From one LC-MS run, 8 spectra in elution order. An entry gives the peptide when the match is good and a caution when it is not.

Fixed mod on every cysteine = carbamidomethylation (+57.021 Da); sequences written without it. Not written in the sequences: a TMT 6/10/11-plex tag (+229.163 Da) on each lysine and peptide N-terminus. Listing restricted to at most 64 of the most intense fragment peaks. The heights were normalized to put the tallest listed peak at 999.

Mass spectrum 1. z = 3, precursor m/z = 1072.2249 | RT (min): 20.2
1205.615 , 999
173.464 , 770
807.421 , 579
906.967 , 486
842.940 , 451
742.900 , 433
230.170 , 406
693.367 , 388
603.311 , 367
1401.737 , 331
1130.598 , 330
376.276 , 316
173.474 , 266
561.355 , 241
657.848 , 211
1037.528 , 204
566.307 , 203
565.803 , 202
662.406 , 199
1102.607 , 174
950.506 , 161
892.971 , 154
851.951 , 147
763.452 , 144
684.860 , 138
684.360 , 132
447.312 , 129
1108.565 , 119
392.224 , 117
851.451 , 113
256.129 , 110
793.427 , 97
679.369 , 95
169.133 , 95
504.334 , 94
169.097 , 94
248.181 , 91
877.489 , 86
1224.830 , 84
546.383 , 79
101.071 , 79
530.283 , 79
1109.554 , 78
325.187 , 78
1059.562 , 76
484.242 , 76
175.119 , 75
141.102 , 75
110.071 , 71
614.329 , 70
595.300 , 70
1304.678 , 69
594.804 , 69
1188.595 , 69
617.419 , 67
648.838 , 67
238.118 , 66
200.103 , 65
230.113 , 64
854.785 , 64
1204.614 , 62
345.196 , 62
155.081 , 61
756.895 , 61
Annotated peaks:
  101.071 imm(Q)
  141.102 internal-AP-CO
  169.097 internal-AP
  200.103 internal-AQ
  230.170 tag ion
  238.118 internal-APS-H2O
  256.129 internal-APS
  325.187 internal-QPV
  345.196 b1
  376.276 y1
  484.242 internal-PSAVE
  504.334 y2
  530.283 b8^2+
  561.355 y3
  565.803 b9^2+
  566.307 b9^2+ M+1
  603.311 y9^2+
  614.329 b10^2+
  648.838 b11-H2O^2+
  657.848 b11^2+
  662.406 y4
  684.360 b12-H2O^2+
  684.860 b12-H2O^2+ M+1
  693.367 b12^2+
  742.900 b13^2+
  756.895 y12-NH3^2+
  763.452 y5
  807.421 b14^2+
  842.940 b15^2+
  877.489 y6
  906.967 b16^2+
  1037.528 y7
  1059.562 b8
  1102.607 a9
  1108.565 y8
  1130.598 b9
  1188.595 y9-NH3
  1205.615 y9
  1304.678 y10
  1401.737 y11
Candidates:
1) DRPSSSSLAPSAVEAQPVPACNTTGQK selected as M+1 (very high)
Modified residues: only the fixed ones | Chemical formula: C129[13C]8H227N37[15N]2O47S

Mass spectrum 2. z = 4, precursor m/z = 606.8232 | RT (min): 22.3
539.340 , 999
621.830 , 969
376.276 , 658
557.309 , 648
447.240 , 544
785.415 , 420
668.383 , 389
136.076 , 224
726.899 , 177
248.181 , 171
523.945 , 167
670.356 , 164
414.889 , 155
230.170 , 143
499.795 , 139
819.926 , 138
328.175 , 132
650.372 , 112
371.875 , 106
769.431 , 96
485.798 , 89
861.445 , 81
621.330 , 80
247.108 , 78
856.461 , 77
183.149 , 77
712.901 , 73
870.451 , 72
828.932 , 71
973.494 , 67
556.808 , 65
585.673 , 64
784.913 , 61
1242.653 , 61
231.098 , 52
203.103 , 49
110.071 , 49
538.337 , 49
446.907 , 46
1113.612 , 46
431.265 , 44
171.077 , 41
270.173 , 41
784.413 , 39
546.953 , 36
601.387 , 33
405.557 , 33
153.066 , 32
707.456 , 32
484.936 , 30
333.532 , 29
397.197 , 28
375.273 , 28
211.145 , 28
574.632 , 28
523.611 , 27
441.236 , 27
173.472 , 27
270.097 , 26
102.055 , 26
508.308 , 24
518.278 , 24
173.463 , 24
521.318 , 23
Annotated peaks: no ion series assigned
Candidates: no peptide assigned

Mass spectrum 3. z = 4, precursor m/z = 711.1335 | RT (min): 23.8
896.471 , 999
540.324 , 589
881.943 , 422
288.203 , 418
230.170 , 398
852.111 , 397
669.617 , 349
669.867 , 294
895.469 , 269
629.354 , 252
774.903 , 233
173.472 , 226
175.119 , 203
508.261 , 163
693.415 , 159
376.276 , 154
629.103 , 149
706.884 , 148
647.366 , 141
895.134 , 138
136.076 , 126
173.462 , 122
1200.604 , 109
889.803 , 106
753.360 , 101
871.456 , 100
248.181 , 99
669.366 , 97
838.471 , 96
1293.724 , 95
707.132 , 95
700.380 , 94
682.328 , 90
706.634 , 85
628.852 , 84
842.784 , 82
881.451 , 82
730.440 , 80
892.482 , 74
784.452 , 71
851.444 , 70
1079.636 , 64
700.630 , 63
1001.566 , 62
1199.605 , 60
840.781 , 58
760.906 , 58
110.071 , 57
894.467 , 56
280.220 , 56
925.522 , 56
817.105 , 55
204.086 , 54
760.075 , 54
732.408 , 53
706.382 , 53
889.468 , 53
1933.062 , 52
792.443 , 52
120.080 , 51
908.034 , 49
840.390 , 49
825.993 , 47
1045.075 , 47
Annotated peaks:
  120.080 imm(F)
  136.076 imm(Y)
  175.119 y1
  230.170 tag ion
  288.203 y2
  508.261 b2
  540.324 y7^2+
  682.328 b4
  706.382 parent-NH3^4+
  706.634 parent-NH3^4+ M+1
  706.884 parent-NH3^4+ M+2
  707.132 parent-NH3^4+ M+3
  753.360 b5
  774.903 b10^2+
  840.390 b6
  851.444 b17^3+
  1079.636 y7
Candidates:
1) YDSSASSTYKPN(deam)GTKFEIR selected as M+2 (high)
Modified residues: deamidation on N12 | Chemical formula: C118[13C]12H202N27[15N]3O40

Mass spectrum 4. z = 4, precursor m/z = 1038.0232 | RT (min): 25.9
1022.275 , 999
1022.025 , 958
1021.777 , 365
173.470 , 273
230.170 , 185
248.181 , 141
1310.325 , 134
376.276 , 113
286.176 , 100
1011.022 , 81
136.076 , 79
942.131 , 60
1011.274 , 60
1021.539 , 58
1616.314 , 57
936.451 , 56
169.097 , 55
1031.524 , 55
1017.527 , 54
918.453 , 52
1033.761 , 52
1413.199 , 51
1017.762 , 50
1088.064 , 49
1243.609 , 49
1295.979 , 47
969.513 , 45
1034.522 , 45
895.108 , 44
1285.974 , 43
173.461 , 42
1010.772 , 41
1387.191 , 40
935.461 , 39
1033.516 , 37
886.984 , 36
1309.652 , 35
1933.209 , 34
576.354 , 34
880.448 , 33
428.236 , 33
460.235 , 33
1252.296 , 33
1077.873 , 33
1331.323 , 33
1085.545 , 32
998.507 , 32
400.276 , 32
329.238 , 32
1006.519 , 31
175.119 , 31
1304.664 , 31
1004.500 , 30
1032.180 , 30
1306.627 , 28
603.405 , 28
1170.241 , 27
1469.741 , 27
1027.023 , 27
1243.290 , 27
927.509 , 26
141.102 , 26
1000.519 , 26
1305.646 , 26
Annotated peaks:
  136.076 imm(Y)
  230.170 tag ion
  376.276 y1
  460.235 b8^2+
  576.354 y3
  969.513 y6
  998.507 b9-H2O
  1021.777 parent-CH4SO^4+
  1022.025 parent-CH4SO^4+ M+1
  1022.275 parent-CH4SO^4+ M+2
  1033.516 parent-NH3^4+
  1033.761 parent-NH3^4+ M+1
  1387.191 y22^2+
Candidates:
1) TGGM(ox)GGGRPPVYPSYTPPVRPTVTETYDTYEAEK selected as M+1 (low)

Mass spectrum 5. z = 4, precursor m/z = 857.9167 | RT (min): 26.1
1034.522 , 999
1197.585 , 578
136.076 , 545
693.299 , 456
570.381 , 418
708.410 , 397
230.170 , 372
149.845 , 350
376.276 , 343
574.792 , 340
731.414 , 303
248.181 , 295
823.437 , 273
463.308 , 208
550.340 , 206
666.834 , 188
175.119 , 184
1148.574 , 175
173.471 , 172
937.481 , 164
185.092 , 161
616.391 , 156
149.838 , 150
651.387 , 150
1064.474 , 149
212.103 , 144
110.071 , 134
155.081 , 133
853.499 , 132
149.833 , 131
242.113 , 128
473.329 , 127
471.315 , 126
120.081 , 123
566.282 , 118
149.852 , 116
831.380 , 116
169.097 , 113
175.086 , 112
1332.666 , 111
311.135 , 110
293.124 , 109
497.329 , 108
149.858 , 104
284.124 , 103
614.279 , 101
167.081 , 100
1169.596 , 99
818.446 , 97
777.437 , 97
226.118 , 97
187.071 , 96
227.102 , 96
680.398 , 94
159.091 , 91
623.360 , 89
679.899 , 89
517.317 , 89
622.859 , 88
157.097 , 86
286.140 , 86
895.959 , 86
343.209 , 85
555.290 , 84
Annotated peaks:
  136.076 imm(Y)
  155.081 internal-PG
  157.097 internal-VG
  167.081 internal-PS-H2O
  185.092 internal-PS
  187.071 internal-GE
  212.103 internal-PN
  227.102 internal-EP
  230.170 tag ion
  242.113 internal-PGS
  284.124 internal-GEP
  286.140 internal-VGE
  376.276 y1
  463.308 y2
  517.317 b3
  550.340 y3
  566.282 y9-NH3^2+
  574.792 y9^2+
  616.391 b4
  651.387 y4
  666.834 y11^2+
  708.410 y5
  731.414 b5
  818.446 b6
  823.437 y6
  937.481 y7
  1034.522 b8
  1148.574 y9
  1169.596 a9
  1197.585 b9
  1332.666 y11
Candidates:
1) SLSVDSTDYPGSSVGEVGEPSPNNN(deam)GTSSK selected as M+1 (high)
Modified residues: deamidation on N25 | Chemical formula: C137[13C]8H229N35[15N]2O58

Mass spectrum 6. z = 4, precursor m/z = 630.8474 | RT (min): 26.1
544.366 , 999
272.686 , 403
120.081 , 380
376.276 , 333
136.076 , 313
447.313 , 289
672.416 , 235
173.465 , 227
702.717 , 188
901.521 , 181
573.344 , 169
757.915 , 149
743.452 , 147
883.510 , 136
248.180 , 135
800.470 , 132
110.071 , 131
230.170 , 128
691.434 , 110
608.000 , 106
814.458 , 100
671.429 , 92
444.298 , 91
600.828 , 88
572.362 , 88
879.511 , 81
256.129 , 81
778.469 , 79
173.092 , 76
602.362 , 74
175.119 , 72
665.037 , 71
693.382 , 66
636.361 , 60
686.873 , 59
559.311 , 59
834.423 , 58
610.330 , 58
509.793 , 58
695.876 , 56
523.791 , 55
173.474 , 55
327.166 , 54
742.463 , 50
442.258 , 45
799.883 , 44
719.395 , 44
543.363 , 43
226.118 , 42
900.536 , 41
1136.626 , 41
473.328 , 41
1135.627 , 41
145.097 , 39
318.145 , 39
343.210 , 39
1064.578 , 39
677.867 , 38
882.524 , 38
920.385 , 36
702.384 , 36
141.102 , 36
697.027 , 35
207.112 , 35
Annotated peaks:
  175.119 y1
  230.170 tag ion
  442.258 y3-H2O
  559.311 b7^2+
  573.344 y4
  600.828 y10^2+
  883.510 y7-H2O
  901.521 y7
Candidates:
1) AAKN(deam)SEGNSEGLLSQLERR selected as M+2 (very low)
2) AAKNSEGN(deam)SEGLLSQLERR selected as M+2 (very low)

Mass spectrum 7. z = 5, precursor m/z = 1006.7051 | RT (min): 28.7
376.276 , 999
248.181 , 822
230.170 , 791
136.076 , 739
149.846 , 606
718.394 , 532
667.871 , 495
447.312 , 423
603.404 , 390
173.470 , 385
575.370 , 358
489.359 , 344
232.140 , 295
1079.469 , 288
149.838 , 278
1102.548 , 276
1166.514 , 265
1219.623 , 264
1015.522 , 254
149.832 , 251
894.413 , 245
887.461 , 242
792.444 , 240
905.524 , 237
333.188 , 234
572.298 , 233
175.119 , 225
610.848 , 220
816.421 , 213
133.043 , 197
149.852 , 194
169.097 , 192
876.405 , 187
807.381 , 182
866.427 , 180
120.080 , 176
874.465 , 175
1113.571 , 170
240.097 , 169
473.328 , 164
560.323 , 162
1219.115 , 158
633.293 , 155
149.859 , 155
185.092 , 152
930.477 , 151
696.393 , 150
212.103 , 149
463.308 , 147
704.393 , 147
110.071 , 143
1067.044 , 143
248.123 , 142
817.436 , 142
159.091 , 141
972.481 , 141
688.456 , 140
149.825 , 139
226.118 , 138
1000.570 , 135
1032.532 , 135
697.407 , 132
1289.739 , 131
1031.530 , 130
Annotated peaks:
  136.076 imm(Y)
  230.170 tag ion
  376.276 y1
  447.312 y2
  560.323 b7^2+
  575.370 y3
  610.848 b8^2+
  667.871 b9^2+
  688.456 y4
  718.394 b10^2+
  817.436 b12^2+
  874.465 b13^2+
  930.477 b14-NH3^2+
  1067.044 b16^2+
  1219.115 y19^2+
  1219.623 y19^2+ M+1
Candidates:
1) KEASSSATNTPTNEQQQQSNPDVNLNREETEYMSALQAK selected as M+3 (low)
2) KEASSSATNTPTNEQQQQSNPDVNLN(deam)REETEYMSALQAK selected as M+2 (very low)
3) KEASSSATNTPTNEQQQQSNPDVN(deam)LNREETEYMSALQAK selected as M+2 (very low)
4) KEASSSATNTPTNEQQQQSN(deam)PDVNLNREETEYMSALQAK selected as M+2 (very low)
The 1 Da shift has two readings: isotope or deamidation.

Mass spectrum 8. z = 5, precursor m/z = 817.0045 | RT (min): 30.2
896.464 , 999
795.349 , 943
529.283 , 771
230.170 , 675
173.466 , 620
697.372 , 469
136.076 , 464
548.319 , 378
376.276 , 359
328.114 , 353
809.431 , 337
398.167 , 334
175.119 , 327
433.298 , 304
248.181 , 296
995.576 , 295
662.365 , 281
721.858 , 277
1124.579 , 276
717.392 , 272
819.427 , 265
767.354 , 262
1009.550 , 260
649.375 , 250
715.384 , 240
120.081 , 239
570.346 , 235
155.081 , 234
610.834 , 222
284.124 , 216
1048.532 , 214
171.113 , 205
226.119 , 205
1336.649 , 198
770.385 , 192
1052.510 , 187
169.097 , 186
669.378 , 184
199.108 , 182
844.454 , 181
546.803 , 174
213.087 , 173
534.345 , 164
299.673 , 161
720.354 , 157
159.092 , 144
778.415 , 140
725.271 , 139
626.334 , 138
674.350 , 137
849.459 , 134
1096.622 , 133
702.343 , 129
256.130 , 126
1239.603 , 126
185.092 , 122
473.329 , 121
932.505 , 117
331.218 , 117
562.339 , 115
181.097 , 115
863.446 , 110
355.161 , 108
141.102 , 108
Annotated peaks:
  120.081 imm(F)
  136.076 imm(Y)
  175.119 y1
  226.119 internal-APG
  230.170 tag ion
  256.130 internal-PAS
  284.124 internal-PGE
  328.114 internal-PDD
  331.218 b1
  355.161 internal-APGE
  398.167 internal-PGEN
  529.283 b3-H3PO4
  548.319 y4
  570.346 internal-PDK
  626.334 b4-H3PO4
  662.365 y5
  697.372 b5-H3PO4
  767.354 a5
  795.349 b5
  809.431 y6
  896.464 y7
  1009.550 y8
  1124.579 y9
  1239.603 y10
  1336.649 y11
Candidates:
1) TES(ph)PAPTSTATPDKPASVAPGENPDDISFNPYIR (high)
Modified residues: phosphorylation on S3 | Chemical formula: C170[13C]8H277N42[15N]2O63P

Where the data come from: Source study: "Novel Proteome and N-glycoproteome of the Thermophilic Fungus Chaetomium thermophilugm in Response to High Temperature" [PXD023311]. This one is from Thermochaetoides thermophila. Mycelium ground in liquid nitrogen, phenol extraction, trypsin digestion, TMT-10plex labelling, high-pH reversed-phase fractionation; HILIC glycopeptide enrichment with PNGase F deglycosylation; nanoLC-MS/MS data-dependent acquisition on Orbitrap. Proteins were proteolysed with trypsin. Instrument: Q Exactive Plus (fragmentation by HCD).